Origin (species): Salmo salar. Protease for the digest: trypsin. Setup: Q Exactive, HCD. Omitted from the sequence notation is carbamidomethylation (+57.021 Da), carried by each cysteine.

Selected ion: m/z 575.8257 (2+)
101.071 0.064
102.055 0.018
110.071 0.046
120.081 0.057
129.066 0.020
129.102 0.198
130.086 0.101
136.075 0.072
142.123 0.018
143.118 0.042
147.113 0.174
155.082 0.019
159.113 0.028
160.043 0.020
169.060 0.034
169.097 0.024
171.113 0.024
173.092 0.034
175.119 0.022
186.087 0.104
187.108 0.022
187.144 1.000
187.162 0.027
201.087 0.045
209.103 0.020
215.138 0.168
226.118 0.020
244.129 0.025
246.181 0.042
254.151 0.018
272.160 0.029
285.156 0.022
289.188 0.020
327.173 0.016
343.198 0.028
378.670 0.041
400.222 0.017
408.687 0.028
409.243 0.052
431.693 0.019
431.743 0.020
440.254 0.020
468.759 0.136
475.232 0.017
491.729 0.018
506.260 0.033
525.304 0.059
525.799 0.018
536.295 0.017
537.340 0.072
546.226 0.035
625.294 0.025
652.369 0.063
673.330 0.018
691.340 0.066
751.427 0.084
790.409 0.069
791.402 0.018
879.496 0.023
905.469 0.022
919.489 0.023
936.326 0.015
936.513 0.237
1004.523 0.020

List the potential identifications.
TLGQVDKYVK 0.99

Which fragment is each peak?
Q immonium = 101.071 | y1-H2O = 129.102 | y1-NH3 = 130.086 | Y immonium = 136.075 | internal LG-CO = 143.118 | y1 = 147.113 | internal LG = 171.113 | internal GQ = 186.087 | a2 = 187.144 | b2 = 215.138 | internal DK = 244.129 | y2 = 246.181 | b3-H2O = 254.151 | b3 = 272.160 | internal GQV = 285.156 | internal VDK = 343.198 | b4 = 400.222 | y3 = 409.243 | y7-NH3++ = 431.743 | y7++ = 440.254 | y8++ = 468.759 | internal VDKY = 506.260 | y9++ = 525.304 | y4 = 537.340 | y5 = 652.369 | y6 = 751.427 | y7 = 879.496 | b8 = 905.469 | y8-NH3 = 919.489 | y8 = 936.513

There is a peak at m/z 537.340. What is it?
The identity of the m/z 537.340 peak is y4: the last 4 residues (KYVK), charge 1+.